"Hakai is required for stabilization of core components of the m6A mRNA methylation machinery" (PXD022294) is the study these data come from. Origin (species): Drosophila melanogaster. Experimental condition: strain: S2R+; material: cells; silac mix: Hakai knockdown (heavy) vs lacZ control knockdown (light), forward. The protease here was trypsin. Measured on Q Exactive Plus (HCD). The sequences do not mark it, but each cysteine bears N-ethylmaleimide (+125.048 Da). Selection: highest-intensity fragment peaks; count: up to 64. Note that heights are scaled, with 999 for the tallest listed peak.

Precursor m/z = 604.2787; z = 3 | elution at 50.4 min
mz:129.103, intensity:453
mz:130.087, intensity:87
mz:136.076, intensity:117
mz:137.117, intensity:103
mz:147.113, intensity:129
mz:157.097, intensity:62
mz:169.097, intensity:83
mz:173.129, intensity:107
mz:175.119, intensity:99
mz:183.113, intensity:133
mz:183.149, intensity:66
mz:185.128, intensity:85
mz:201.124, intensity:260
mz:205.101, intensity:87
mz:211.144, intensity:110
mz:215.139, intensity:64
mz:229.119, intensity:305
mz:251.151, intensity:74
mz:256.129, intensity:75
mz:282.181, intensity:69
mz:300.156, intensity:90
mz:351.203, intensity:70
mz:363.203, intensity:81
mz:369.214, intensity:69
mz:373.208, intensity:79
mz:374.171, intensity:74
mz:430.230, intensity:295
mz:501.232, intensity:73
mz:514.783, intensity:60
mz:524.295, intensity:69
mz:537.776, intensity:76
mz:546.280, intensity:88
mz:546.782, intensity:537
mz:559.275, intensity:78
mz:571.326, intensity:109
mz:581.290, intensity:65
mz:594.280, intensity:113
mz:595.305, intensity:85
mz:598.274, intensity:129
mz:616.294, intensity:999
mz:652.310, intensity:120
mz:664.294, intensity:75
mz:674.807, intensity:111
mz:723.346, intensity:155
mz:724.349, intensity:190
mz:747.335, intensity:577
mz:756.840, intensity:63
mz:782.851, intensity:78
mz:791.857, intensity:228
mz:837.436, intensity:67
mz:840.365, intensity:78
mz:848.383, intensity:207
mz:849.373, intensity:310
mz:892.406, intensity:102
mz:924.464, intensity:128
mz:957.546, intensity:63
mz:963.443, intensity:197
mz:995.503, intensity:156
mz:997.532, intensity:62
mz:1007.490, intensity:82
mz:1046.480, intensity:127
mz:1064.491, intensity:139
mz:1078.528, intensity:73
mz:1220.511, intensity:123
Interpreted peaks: y1-H2O at 129.103 | y1-NH3 at 130.087 | imm(Y) at 136.076 | y1 at 147.113 | a2 at 201.124 | b2 at 229.119 | b3 at 300.156 | int AYK at 363.203 | y3 at 373.208 | y7++ at 374.171 | y4 at 430.230 | y5 at 559.275 | b11++ at 598.274 | y6 at 616.294 | y13++ at 674.807 | y7 at 747.335 | y15-H2O++ at 782.851 | y15++ at 791.857 | y16-H2O++ at 840.365 | y8 at 848.383 | y16++ at 849.373 | b8 at 892.406 | b9 at 963.443 | b10-H2O at 1046.480 | b10 at 1064.491 | y12 at 1220.511
Best hit: LDAYKADDATMGEGPEK
Conf.: very high
Elemental formula: C76H119N19O30S | Calculated mass: 1809.8091 Da | Share of listed intensity explained: 59% | Taxon: Drosophila melanogaster | Order taken from the database: A6-D8, P15-E16
Probable co-eluting peptide: IPASLASSGM(+15.99)VR (2+), giving y1 at 175.119 | b2 at 211.144 | b3 at 282.181 | b4 at 369.214 | y6 at 652.310 | y7 at 723.346